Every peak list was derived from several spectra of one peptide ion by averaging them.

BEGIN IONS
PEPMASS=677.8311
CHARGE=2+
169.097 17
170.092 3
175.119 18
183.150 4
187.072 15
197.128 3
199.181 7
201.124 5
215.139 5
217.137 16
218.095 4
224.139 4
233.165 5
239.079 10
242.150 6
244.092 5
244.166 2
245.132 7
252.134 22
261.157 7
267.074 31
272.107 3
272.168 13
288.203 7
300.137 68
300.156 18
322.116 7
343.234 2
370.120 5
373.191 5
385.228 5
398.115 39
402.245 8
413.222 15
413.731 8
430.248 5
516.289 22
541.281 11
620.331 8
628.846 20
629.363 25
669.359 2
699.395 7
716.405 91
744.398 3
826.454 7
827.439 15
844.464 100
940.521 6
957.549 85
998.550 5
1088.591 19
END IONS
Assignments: 175.119 = y1; 288.203 = y2; 402.245 = y3; 516.289 = y4; 716.405 = y6; 844.464 = y7; 957.549 = y8; 1088.591 = y9; 267.074 = b2; 398.115 = b3; 826.454 = y7-H2O; 827.439 = y7-NH3; 413.731 = y7-H2O(2+); 940.521 = y8-NH3; 169.097 = b2-H3PO4; 300.137 = b3-H3PO4; 413.222 = b4-H3PO4; 541.281 = b5-H3PO4; 239.079 = a2; 370.120 = a3; 628.846 = parent-H3PO4(2+); 201.124 = internal SL; 217.137 = internal ML-CO; 242.150 = internal LQ; 245.132 = internal ML; 373.191 = internal MLQ
Top hit: S[Phospho]VMLQSLNNIR (secure, 99%)
Mods: phosphorylation on S1
Formula: C53H96N17O20PS
Bond coverage: 8 of 10
Protein match: DNA-binding protein StpA (stpA, P0ACG1)
Location: 2-12
Taxon: Escherichia coli

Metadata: The origin of the sample is Escherichia coli. Peptide fragmentation: HCD.